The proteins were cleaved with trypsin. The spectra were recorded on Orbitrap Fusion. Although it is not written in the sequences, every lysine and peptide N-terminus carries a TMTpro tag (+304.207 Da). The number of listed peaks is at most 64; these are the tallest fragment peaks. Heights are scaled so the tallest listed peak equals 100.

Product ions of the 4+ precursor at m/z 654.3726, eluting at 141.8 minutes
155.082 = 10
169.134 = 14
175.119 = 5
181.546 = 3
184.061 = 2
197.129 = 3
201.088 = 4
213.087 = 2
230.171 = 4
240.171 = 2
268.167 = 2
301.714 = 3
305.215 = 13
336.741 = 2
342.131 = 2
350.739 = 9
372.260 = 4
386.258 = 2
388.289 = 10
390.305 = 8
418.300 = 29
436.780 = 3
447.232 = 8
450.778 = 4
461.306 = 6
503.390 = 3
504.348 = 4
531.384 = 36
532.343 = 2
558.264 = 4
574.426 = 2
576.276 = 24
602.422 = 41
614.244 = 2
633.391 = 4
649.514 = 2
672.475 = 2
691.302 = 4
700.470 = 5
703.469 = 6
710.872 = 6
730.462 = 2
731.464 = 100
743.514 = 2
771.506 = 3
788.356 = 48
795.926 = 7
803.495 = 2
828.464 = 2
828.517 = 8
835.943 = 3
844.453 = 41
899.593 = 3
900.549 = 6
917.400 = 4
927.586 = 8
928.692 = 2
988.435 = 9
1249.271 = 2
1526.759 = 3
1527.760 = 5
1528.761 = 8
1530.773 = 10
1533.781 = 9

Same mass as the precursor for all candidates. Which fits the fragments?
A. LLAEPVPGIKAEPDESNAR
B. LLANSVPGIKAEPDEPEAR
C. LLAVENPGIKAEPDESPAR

A
For the b and y ions, the match counts are 16 for A, 5 for B and 5 for C.

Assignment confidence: 0.99
Peak annotations: 155.082 internal-PG; 169.134 internal-PV-CO; 175.119 y1; 197.129 internal-PV; 201.088 internal-AE; 213.087 internal-PD; 268.167 internal-PGI; 305.215 whole tag; 342.131 internal-EPD; 390.305 a1; 418.300 b1; 447.232 y4; 503.390 a2; 504.348 internal-KA; 531.384 b2; 558.264 y5-H2O; 574.426 a3; 576.276 y5; 602.422 b3; 614.244 internal-PDESNA; 633.391 internal-KAE; 691.302 y6; 700.470 internal-PGIK; 703.469 a4; 710.872 y10^2; 731.464 b4; 771.506 internal-PGIKA; 788.356 y7; 795.926 y12^2; 828.517 b5; 835.943 y13-NH3^2; 844.453 y13^2; 899.593 a6; 900.549 internal-PGIKAE; 917.400 y8; 927.586 b6; 988.435 y9